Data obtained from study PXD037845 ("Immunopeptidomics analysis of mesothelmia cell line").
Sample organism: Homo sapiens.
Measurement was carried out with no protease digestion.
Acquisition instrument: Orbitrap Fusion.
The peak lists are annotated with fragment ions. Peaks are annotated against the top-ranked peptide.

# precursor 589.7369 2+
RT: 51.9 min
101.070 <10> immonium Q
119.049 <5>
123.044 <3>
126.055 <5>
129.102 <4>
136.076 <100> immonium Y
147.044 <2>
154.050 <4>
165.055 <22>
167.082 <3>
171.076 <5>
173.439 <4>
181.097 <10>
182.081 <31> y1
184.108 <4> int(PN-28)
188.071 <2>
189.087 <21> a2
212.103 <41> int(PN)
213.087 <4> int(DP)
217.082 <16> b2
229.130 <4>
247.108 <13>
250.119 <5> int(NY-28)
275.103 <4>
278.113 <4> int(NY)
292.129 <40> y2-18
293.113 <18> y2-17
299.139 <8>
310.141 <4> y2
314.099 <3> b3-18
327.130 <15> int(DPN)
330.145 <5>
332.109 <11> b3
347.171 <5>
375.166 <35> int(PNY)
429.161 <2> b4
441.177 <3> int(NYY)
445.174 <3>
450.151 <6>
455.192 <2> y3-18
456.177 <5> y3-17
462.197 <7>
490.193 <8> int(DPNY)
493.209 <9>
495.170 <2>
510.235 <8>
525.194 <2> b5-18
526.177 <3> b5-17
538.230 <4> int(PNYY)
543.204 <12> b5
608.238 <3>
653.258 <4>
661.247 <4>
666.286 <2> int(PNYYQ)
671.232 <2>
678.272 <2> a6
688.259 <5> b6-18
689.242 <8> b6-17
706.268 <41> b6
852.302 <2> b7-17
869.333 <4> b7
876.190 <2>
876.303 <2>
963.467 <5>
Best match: SEDPNYYQY (99%)
Modifications: none | Molecular formula: C53H67N11O20 | Precursor error: +2.4 ppm | Matched intensity: 74% | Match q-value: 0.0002